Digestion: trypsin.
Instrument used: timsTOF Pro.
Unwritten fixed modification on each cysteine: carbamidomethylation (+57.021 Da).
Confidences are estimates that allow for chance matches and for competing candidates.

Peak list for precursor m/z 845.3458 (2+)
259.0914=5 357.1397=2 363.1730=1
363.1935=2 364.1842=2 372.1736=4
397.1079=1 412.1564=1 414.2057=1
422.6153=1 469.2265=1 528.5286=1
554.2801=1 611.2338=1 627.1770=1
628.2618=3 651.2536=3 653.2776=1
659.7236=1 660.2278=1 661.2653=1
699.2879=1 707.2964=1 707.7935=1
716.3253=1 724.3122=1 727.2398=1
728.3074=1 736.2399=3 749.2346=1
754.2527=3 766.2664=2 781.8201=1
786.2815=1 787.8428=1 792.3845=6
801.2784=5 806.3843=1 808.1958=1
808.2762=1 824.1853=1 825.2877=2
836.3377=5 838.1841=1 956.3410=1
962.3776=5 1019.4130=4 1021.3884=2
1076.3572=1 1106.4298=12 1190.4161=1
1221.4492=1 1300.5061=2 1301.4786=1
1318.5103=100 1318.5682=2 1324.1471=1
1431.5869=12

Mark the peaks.
962.3776: y8; 1019.4130: y9 +G; 1106.4298: y10 +S; 1221.4492: y11 +D; 611.2338: y11^2; 1318.5103: y12 +P; 1431.5869: y13 +I; 259.0914: b2 +EE; 372.1736: b3 +I; 469.2265: b4 +P; 728.3074: b7 +DSG; 1300.5061: y12-H2O; 1301.4786: y12-NH3; 651.2536: y12-NH3^2; 707.2964: y13-H2O^2; 707.7935: y13-NH3^2; 653.2776: b6-H2O; 836.3377: p-H2O^2; 357.1397: internal-PDSG

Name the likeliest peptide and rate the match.
EEIPDSGGCNHMSEK
Match confidence: confident

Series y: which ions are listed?
y8, y9, y10, y11, y12 and y13.

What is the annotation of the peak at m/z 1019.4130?
mz=1019.4130; ion=y9; description=the last 9 residues (GGCNHMSEK), charge 1+